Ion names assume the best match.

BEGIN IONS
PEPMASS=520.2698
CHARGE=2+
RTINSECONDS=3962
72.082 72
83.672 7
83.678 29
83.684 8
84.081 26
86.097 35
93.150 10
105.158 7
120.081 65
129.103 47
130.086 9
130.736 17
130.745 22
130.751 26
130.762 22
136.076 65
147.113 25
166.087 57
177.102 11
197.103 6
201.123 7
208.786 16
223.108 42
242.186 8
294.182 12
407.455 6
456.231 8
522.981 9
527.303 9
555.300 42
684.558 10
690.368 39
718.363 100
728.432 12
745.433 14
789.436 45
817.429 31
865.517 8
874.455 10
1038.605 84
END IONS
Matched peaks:
718.363 → b6
72.082 → Imm-V
136.076 → Imm-Y
120.081 → Imm-F
166.087 → y1
789.436 → a7
223.108 → y2
555.300 → b5
690.368 → a6
817.429 → b7
874.455 → b8
527.303 → a5
456.231 → b4
What it could be:
1. NRANVYVGF, confident, 99%
Chemical formula: C47H70N14O13; Monoisotopic mass: 1038.5247 Da; Error: +0.4 ppm; Intensity explained: 54%; Source protein: Pre-mRNA-processing-splicing factor 8 (PRPF8, Q6P2Q9); Organism: Homo sapiens; Residues the ladder does not order: N1-N4

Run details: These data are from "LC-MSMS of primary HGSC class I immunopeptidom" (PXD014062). The sample was obtained from Homo sapiens. Conditions of this sample: material: ovarian tumor tissue; clinical group: high-grade serous ovarian carcinoma; extract: MHC class I immunoprecipitated peptides (W6/32). Data were acquired on peptides that had not been treated with a protease. Data acquired on Q Exactive HF.